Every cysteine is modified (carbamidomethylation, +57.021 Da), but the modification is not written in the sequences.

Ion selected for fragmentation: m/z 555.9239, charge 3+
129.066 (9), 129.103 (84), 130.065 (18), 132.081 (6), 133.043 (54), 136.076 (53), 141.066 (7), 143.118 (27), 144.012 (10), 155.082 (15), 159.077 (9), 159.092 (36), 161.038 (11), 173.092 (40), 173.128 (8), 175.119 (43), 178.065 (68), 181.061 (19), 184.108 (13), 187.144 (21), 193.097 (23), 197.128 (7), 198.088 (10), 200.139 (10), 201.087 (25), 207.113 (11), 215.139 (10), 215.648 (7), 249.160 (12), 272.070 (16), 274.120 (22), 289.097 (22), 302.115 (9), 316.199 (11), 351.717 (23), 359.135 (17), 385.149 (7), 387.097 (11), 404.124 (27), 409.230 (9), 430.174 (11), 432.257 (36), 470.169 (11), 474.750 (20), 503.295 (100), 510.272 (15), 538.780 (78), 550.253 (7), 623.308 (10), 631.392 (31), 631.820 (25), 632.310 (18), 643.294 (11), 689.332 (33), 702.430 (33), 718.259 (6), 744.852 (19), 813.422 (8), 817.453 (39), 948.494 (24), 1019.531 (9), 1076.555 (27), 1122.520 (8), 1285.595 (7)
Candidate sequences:
- CQDWGAMDAKAGSLR [0.99]
PTMs: only the fixed ones | Molecular formula: C68H108N22O23S2 | Calculated monoisotopic mass: 1664.7399 Da | Intensity explained: 58% | Backbone bonds with an ion: 11 of 14 | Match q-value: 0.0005 | Species: Homo sapiens | Neutral mass: 1664.750 Da
Annotation: y1 +R 175.119, y4 +GSL 432.257, y5 +A 503.295, y6 +K 631.392, y6^2+ 316.199, y7 +A 702.430, y7^2+ 351.717, y8 +D 817.453, y8^2+ 409.230, y9 +M 948.494, y9^2+ 474.750, y10 +A 1019.531, y10^2+ 510.272, y11 +G 1076.555, y11^2+ 538.780, y12^2+ +W 631.820, y13^2+ +D 689.332, b2 +CQ 289.097, b3 +D 404.124, b6 +WGA 718.259, y12-17^2+ 623.308, y14-17^2+ 744.852, b2-17 272.070, b3-17 387.097, a1 133.043, internal GA 129.066, internal AK 200.139, internal DW-28 274.120, internal DW 302.115, internal DWG 359.135, internal QDW 430.174, imm(W) 159.092

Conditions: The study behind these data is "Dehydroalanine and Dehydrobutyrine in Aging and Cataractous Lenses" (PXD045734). Sample species: Homo sapiens. Conditions of this sample: material: lens fiber cells; extract: urea-insoluble fraction; lens region: outer nucleus. The proteins were cleaved with trypsin. Mass spectrometer: Q Exactive. Fragmentation method: HCD.